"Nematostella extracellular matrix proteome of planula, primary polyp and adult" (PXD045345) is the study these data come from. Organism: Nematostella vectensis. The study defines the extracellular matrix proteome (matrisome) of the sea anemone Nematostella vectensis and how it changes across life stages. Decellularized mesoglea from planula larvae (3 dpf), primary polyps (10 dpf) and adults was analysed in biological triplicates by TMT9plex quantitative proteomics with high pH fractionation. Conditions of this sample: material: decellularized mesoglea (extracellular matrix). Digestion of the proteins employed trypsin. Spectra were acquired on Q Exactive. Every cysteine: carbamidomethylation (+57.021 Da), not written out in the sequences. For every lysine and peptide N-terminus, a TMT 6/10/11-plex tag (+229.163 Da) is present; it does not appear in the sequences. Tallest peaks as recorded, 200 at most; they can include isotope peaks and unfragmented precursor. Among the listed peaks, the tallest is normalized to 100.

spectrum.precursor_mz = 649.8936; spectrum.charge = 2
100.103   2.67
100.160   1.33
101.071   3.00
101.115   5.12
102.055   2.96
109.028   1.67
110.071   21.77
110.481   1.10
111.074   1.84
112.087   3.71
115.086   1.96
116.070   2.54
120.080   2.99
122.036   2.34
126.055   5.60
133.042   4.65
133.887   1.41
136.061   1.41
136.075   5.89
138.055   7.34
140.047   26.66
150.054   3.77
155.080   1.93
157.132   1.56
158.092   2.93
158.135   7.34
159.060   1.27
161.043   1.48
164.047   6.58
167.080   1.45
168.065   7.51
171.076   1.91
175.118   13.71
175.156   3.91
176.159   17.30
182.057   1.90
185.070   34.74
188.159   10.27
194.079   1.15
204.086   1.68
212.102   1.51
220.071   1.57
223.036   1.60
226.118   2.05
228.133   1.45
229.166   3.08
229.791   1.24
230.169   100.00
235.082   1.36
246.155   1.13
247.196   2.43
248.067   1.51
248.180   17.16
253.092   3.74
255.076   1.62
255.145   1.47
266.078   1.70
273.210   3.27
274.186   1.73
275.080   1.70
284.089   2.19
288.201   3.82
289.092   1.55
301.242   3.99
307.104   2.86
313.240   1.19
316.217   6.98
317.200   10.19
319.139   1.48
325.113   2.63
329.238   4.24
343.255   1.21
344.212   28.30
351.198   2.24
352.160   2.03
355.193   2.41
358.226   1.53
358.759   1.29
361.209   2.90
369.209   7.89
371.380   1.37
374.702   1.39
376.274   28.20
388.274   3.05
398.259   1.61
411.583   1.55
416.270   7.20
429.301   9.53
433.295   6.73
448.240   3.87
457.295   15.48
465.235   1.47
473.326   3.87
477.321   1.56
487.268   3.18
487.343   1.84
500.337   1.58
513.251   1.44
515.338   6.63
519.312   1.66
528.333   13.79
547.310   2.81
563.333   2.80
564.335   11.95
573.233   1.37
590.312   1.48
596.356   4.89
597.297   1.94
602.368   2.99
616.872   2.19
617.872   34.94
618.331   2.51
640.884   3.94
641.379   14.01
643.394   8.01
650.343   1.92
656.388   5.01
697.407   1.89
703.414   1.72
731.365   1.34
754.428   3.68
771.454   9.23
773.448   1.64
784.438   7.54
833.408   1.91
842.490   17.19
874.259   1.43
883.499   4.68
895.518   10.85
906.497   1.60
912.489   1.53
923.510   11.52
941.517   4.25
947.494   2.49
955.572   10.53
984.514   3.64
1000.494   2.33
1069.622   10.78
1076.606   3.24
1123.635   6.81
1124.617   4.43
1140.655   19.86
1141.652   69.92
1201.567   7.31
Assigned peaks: [(376.27, "y1"), (433.30, "y2"), (596.36, "y3"), (697.41, "y4"), (784.44, "y5"), (883.50, "y6"), (317.20, "b1"), (416.27, "b2"), (515.34, "b3"), (602.37, "b4"), (703.41, "b5"), (923.51, "b7"), (398.26, "b2-H2O"), (388.27, "a2"), (487.34, "a3"), (640.88, "p-H2O(2+)"), (641.38, "p-NH3(2+)"), (136.08, "imm Y"), (230.17, "cleaved tag")]
Assignment: SVVSTYGK, probability 90%
PTMs: only the fixed ones | Molecular formula: C53[13C]8H101N11[15N]2O17 | Theoretical neutral mass: 1297.7647 Da | Matched intensity: 25% | Cleavages seen: 7 of 7 | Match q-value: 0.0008 | Organism: Nematostella vectensis | Precursor neutral mass: 1297.773 Da